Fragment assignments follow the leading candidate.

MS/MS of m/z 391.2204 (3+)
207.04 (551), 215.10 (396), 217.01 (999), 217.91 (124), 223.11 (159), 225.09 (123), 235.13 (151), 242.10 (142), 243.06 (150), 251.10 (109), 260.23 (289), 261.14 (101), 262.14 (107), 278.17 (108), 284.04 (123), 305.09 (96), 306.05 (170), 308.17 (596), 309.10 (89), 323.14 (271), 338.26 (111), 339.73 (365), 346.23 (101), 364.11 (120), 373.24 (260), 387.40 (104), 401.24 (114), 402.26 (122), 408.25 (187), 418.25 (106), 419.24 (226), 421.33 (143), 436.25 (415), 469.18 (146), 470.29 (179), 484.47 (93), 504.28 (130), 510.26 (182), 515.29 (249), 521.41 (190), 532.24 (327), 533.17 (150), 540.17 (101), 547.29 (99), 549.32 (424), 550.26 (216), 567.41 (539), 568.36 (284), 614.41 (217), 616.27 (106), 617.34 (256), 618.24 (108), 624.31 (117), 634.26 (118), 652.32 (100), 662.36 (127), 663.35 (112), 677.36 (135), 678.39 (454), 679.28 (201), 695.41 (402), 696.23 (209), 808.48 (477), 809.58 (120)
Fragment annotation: 207.04 a(2), 567.41 y(5), 808.48 y(7), 695.41 y(6), 260.23 y(2), 373.24 y(3), 696.23 y(6)+i, 510.26 y(4), 235.13 b(2), 469.18 y(8)²⁺, 662.36 b(6), 809.58 y(7)+i, 364.11 b(3)
What it could be:
1. FSELQGHLIK | 99%
PTMs: none | Molecular formula: C54H86N14O15 | Theoretical neutral mass: 1170.6397 Da | Share of listed intensity explained: 26%

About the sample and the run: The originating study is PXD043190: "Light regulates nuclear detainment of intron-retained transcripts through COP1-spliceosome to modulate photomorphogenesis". Source species: Arabidopsis thaliana. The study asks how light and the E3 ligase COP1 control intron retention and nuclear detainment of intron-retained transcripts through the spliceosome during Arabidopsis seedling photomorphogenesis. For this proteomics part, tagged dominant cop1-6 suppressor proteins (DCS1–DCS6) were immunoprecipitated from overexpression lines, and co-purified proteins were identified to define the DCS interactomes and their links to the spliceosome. Experimental condition: genotype: DCS5 overexpression (YFP tag); treatment: immunoprecipitation bait DCS5 (YFP tag). Digestion was done with trypsin. Tandem mass spectra were obtained on Orbitrap Fusion by means of HCD fragmentation. The fragment scans are low resolution (about ±0.5 m/z).